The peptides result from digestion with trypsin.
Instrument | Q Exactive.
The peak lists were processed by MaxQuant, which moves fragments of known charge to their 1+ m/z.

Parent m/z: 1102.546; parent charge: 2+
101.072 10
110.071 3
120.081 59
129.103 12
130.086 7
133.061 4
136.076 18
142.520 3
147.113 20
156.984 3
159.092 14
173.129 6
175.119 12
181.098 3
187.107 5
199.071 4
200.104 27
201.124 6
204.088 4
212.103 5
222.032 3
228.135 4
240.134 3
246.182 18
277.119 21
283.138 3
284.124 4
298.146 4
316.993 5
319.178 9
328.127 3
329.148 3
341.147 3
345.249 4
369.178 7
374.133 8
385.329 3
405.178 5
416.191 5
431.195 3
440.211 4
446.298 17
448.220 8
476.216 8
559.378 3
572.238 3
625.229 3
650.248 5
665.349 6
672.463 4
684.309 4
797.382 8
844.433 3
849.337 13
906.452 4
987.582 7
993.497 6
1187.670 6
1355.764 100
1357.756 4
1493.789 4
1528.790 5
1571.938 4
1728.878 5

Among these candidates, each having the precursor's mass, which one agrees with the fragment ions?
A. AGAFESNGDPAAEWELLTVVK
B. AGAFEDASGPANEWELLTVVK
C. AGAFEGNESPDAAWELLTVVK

A fits best.

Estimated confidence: almost certain
Explained peaks: a2 (101.072); immonium F (120.081); y1-H2O (129.103); y1-NH3 (130.086); y1 (147.113); immonium W (159.092); TV-CO internal (173.129); b3 (200.104); TV internal (201.124); PAA internal (240.134); y2 (246.182); FE internal (277.119); DPA internal (284.124); GDPA internal (341.147); y3 (345.249); PAAE internal (369.178); SNGD internal (374.133); GAFE internal (405.178); y4 (446.298); a5 (448.220); b5 (476.216); y5 (559.378); y6 (672.463); b9 (849.337); y8 (987.582); y10 (1187.670); y12 (1355.764); y16 (1728.878)